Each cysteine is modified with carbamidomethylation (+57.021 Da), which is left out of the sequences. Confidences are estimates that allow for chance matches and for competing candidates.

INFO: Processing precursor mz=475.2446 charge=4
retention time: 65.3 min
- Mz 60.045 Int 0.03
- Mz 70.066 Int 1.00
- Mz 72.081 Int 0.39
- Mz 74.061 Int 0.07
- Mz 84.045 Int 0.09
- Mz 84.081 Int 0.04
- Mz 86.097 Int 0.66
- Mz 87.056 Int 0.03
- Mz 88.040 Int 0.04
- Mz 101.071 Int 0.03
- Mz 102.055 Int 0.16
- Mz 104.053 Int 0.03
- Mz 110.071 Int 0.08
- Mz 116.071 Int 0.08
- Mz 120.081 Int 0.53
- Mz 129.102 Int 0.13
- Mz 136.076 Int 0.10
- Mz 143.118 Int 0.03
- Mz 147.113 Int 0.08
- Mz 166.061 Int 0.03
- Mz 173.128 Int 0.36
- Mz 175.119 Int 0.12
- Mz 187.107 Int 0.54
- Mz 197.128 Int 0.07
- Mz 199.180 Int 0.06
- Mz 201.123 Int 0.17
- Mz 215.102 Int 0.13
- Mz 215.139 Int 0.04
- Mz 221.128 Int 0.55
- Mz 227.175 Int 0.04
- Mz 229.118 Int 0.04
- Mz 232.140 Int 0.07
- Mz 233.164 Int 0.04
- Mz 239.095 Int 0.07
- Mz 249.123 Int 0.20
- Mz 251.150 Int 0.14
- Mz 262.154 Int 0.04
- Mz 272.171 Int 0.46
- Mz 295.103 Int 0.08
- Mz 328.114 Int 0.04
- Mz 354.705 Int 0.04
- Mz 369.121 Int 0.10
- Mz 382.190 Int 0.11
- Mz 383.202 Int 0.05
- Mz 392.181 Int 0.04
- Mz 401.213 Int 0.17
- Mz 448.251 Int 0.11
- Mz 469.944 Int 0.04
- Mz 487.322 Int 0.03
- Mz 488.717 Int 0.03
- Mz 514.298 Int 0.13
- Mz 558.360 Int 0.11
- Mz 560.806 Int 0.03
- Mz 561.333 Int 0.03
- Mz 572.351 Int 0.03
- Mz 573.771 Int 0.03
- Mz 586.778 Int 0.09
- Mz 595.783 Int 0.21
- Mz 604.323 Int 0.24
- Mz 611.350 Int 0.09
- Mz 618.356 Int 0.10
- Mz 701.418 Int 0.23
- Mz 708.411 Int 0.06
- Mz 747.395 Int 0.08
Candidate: IHMPDGTSHITPPLEPR, probability 0.99
Theoretical neutral mass: 1896.9516 Da
Precursor error: -1.2 ppm
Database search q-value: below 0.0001
Organism: Cryptococcus neoformans
Neutral mass: 1896.949 Da
Stretches of unproven order: I1-H2, P4-H9, I10-T11
Peak identities:
mz,ion
60.05,imm S
70.07,imm P
74.06,imm T
84.05,imm E-H2O
86.10,imm L/I
88.04,imm D
102.06,imm E
104.05,imm M
110.07,imm H
175.12,y1
251.15,b2
272.17,y2
354.71,y6++
382.19,b3
383.20,y3-H2O
401.21,y3
488.72,b9++
514.30,y4
586.78,b11-H2O++
595.78,b11++
611.35,y5

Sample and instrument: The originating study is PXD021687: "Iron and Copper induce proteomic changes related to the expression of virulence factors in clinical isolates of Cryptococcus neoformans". The biological source of the sample is Cryptococcus neoformans VNI. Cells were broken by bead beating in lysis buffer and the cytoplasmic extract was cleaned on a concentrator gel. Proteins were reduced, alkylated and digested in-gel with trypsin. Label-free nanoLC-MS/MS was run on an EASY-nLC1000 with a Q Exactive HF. Experimental condition: strain: clinical isolate 2807 (VNI); material: cytoplasmic protein extract of yeast cells; medium: minimal medium. Protease for the digest: trypsin. The measurements were made on Q Exactive HF.